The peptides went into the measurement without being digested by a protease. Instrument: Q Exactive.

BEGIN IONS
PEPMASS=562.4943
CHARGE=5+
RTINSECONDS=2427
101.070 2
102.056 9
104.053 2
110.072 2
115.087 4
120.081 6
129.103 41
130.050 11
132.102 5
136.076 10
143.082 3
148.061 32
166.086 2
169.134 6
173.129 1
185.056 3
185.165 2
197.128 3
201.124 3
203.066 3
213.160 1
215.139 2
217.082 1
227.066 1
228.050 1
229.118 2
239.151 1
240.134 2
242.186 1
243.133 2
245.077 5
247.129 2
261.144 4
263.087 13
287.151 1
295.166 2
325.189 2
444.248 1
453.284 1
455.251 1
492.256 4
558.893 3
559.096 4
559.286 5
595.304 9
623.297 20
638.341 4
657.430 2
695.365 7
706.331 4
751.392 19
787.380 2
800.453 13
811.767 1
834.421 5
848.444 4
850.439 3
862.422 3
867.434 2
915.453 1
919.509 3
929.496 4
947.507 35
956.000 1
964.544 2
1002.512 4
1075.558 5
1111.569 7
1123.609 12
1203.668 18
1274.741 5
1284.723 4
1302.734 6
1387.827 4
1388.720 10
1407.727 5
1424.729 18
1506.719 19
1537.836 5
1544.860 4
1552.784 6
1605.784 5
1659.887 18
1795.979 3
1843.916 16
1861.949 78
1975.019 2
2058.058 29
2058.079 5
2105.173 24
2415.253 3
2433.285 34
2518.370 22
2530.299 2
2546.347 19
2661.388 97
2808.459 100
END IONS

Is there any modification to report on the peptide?
No.

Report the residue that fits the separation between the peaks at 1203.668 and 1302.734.
The gap amounts to 99.066; the matching residue is valine (V) at residue mass 99.068.

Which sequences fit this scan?
FRSTMKPVQKVLEDSDLKKSDIDE 0.99

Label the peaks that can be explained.
2808.459 is precursor | 2661.388 is b23 | 1861.949 is b16 | 947.507 is b8 | 2433.285 is b21 | 148.061 is y1 | 2058.058 is y18 | 2518.370 is a22 | 623.297 is b5 | 1506.719 is y13 | 751.392 is b6 | 2546.347 is b22 | 1659.887 is b14 | 1203.668 is b10 | 263.087 is y2 | 130.050 is y1-H2O | 595.304 is a5 | 102.056 is imm. E | 120.081 is imm. F | 1302.734 is b11 | 169.134 is int PV-CO | 245.077 is y2-H2O | 1605.784 is y14 | 1274.741 is a11 | 834.421 is y7 | 1544.860 is b13 | 848.444 is b7 | 492.256 is b4 | 929.496 is b8-H2O | 706.331 is y6 | 1284.723 is b11-H2O | 559.096 is precursor-H2O^5 M+1 | 2415.253 is b21-H2O | 197.128 is int PV | 201.124 is int DL-CO | 185.056 is int DS-H2O | 558.893 is precursor-H2O^5 | 203.066 is int DS | 229.118 is int DL | 243.133 is int LE | 185.165 is int VL-CO | 215.139 is int LE-CO | 1975.019 is b17 | 104.053 is imm. M | 325.189 is int PVQ | 101.070 is imm. Q | 453.284 is int KPVQ | 242.186 is int LK | 811.767 is b21+++ | 213.160 is int VL | 287.151 is b2-NH3 | 444.248 is int SDLK

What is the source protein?
Endoplasmic reticulum chaperone BiP (Hspa5, P20029), residues 336 to 359.

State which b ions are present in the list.
b4, b5, b6, b7, b8, b10, b11, b13, b14, b16, b17, b21, b22 and b23.

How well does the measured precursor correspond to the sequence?
Calculated m/z: 562.4948; error: -0.9 ppm.